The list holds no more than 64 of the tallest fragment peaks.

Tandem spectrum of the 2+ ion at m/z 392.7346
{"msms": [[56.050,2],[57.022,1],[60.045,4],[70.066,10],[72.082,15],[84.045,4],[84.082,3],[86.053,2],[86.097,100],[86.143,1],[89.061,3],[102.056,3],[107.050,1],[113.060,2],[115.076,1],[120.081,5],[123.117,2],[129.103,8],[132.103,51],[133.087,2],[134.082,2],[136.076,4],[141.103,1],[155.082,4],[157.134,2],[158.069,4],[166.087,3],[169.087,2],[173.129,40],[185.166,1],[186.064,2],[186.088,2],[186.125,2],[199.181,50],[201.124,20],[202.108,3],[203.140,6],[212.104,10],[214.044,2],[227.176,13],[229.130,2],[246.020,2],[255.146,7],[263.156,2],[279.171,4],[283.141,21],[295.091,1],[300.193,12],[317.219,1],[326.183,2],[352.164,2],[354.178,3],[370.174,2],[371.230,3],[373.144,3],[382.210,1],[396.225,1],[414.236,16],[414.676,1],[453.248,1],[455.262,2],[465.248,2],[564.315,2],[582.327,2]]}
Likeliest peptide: SIVAPGGAL, probability 95%
PTMs: none
Formula: C35H61N9O11
Species: Homo sapiens
Stretches of unproven order: S1-I2, P5-G7
Peak assignments: 60.045: a1+, 70.066: immonium P, 72.082: immonium V, 86.097: immonium L/I, 132.103: y1+, 155.082: internal-PG, 173.129: a2+, 186.088: internal-GGA, 201.124: b2+, 203.140: y2+, 212.104: internal-PGG, 283.141: internal-APGG, 300.193: b3+, 371.230: b4+, 414.236: y5+, 564.315: b7-H2O+, 582.327: b7+

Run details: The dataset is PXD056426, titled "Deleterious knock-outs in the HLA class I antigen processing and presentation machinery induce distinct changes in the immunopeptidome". The sample is from Homo sapiens. The study examines how knocking out single genes of the HLA class I antigen processing and presentation machinery (B2M, TAP1, TAP2, TAPBP, IRF2, PDIA3, ERAP1, GANAB, SPPL3, CANX, CALR) in isogenic HAP1 cells changes the presented immunopeptidome compared with wild type cells. Three biological replicates per clone were immunoprecipitated for HLA-I peptides and measured by DDA and DIA, alongside shotgun proteomics. Protease treatment was omitted before the peptides were measured. Tandem mass spectra were obtained on Q Exactive HF by means of HCD fragmentation.